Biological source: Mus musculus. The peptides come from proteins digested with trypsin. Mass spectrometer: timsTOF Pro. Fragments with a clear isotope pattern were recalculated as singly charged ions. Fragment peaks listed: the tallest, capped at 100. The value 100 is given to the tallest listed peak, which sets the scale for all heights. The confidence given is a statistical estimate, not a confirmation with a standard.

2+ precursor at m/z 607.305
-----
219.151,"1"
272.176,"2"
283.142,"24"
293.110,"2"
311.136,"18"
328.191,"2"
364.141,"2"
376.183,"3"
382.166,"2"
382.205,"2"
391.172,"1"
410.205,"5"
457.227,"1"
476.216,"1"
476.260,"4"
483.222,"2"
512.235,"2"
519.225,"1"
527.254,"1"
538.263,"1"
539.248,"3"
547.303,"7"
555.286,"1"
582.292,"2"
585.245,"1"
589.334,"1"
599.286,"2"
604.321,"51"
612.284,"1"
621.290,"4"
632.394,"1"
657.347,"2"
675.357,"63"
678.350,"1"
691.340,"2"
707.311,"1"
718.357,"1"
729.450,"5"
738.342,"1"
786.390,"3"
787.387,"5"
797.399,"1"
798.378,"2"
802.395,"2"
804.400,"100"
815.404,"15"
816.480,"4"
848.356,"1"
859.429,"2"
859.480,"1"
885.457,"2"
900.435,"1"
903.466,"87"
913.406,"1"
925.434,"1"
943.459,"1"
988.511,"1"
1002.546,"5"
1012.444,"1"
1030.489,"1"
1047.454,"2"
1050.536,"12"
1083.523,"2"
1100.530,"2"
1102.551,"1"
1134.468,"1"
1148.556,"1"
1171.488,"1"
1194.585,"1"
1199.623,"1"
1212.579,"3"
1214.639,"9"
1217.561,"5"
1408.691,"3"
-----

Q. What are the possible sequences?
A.
* YFVEAGAMAVR, 99%

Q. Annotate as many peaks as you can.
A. 476.26: y4, 547.30: y5, 604.32: y6, 675.36: y7, 804.40: y8, 903.47: y9, 1050.54: y10, 311.14: b2, 410.21: b3, 539.25: b4, 738.34: b7, 786.39: y8-H2O, 885.46: y9-H2O, 283.14: a2, 376.18: int. FVE

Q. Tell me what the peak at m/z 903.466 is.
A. The signal at m/z 903.466 corresponds to y9, namely the last 9 residues (VEAGAMAVR), charge 1+.

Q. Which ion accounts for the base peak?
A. m/z 804.400 = y8; the last 8 residues (EAGAMAVR), charge 1+.

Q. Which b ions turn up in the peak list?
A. b2, b3, b4 and b7.

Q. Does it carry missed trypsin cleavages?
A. None present.